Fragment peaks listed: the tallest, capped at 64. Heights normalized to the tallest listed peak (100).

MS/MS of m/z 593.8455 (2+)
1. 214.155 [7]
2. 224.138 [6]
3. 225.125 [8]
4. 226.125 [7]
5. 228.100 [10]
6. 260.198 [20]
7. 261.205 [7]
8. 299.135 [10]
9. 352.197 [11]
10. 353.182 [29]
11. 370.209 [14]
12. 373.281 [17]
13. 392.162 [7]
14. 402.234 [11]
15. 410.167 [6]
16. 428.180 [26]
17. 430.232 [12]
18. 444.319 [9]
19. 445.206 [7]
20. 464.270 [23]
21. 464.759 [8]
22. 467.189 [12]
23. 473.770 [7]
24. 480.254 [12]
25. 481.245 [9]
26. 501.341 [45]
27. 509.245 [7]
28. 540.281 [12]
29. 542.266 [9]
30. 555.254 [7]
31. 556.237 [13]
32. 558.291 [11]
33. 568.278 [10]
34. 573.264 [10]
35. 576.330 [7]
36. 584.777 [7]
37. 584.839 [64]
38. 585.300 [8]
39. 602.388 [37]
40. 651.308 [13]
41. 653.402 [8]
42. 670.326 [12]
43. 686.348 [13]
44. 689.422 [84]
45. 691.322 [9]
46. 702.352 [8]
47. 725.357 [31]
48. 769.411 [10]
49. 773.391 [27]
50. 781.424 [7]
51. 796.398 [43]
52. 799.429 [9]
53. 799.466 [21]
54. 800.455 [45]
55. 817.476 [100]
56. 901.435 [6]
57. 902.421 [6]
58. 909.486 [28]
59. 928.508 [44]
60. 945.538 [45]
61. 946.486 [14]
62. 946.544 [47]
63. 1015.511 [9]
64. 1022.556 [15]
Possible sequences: {"QLQQSTGAIIK": 0.99}
PTMs: none
Elemental formula: C51H91N15O17
Mass error: +4.0 ppm
Cleavages seen: 8 of 10
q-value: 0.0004
Precursor neutral mass: 1185.676 Da
Assigned peaks:
- 817.48: y8
- 689.42: y7
- 584.84: prec-H2O++
- 946.54: y9 isotope
- 945.54: y9
- 501.34: y5
- 800.46: y8-NH3
- 928.51: y9-NH3
- 796.40: b8-H2O
- 602.39: y6
- 725.36: b7-H2O
- 353.18: b3-NH3
- 909.49: b9-H2O
- 464.27: y9-H2O++
- 799.47: y8-H2O
- 260.20: y2
- 373.28: y3
- 1022.56: b10-H2O
- 370.21: b3
- 686.35: b6
- 480.25: b4-H2O
- 352.20: b3-H2O
- 568.28: b5-NH3
- 444.32: y4
- 481.25: b4-NH3
- 464.76: y9-NH3++
- 225.13: b2-NH3
- 585.30: b5
- 214.16: a2
- 445.21: internal-QQST
- 224.14: b2-H2O

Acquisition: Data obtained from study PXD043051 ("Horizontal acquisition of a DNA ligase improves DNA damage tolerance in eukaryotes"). The sample was prepared from Adineta vaga. Conditions of this sample: material: whole animal soluble protein extract. Protease for the digest: trypsin. The experiment used timsTOF Pro as its mass spectrometer.